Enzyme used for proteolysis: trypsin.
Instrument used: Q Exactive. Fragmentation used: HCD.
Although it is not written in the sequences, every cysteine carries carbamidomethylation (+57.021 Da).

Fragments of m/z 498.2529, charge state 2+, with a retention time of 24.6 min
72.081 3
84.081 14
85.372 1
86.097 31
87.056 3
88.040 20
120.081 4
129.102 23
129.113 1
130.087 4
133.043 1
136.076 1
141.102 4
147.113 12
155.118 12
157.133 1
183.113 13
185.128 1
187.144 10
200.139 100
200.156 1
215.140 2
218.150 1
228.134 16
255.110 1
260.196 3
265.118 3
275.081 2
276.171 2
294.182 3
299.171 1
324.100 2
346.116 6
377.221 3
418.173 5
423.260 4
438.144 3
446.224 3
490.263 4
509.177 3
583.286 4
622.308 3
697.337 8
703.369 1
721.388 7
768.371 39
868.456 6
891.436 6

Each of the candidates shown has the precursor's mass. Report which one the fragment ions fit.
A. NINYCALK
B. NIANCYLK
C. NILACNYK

Chosen: B (NIANCYLK).

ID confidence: very high, 99%
Ion assignments: Imm-K-NH3 at 84.081, Imm-L/I at 86.097, a1 at 87.056, y1-H2O at 129.102, y1-NH3 at 130.087, Imm-C(cam) at 133.043, Imm-Y at 136.076, y1 at 147.113, IA-CO internal at 157.133, IA internal at 185.128, a2 at 200.139, b2 at 228.134, y2 at 260.196, NC internal at 275.081, b3 at 299.171, CY internal at 324.100, ANC internal at 346.116, y3 at 423.260, NCY internal at 438.144, y4 at 583.286, y5 at 697.337, y6 at 768.371